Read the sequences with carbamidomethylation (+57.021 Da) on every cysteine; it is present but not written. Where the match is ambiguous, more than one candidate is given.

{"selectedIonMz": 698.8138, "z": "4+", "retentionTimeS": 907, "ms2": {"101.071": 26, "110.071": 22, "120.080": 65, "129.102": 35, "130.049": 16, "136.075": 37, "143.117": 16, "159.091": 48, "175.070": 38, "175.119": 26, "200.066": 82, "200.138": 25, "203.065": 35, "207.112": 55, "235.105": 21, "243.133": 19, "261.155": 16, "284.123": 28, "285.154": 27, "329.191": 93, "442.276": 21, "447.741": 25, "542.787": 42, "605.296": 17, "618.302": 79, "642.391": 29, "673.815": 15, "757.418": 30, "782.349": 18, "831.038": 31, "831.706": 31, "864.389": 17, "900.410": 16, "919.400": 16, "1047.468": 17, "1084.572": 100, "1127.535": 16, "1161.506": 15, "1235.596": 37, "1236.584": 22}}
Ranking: {"DSVFRPCGM[Oxidation]FDTQPDEHDSLIPGR": "good, 90%"}
Formula: C118H178N34O41S2
Precursor error: -2.5 ppm
Intensity explained: 48%
Bonds covered: 11 of 23
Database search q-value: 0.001
Taxon: Dictyostelium discoideum
Order not shown by the fragments: D1-S2, F4-R5, P6-G8, M9-Q13, P14-E16, S19-L20, P22-G23
Annotation:
- 329.191: y3
- 618.302: y11(2+)
- 120.080: imm. F
- 175.070: a2
- 1235.596: y11
- 203.065: b2
- 831.038: y21(3+)
- 757.418: y7
- 642.391: y6
- 284.123: b3-H2O
- 175.119: y1
- 101.071: imm. Q
- 447.741: y8(2+)
- 110.071: imm. H
- 442.276: y4
- 605.296: b5
- 919.400: b8
- 673.815: y12-NH3(2+)

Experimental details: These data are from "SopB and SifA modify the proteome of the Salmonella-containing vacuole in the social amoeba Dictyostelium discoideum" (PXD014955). Species in the dataset: Dictyostelium discoideum and Salmonella enterica subsp. enterica serovar Typhimurium str. 14028S. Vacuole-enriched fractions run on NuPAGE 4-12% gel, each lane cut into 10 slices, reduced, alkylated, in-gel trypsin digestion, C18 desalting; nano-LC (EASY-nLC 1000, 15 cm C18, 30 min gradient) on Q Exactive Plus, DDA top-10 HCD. Experimental condition: fraction: gel slice 6. The protein sample was treated with trypsin for digestion. MS2 fragmentation method: HCD.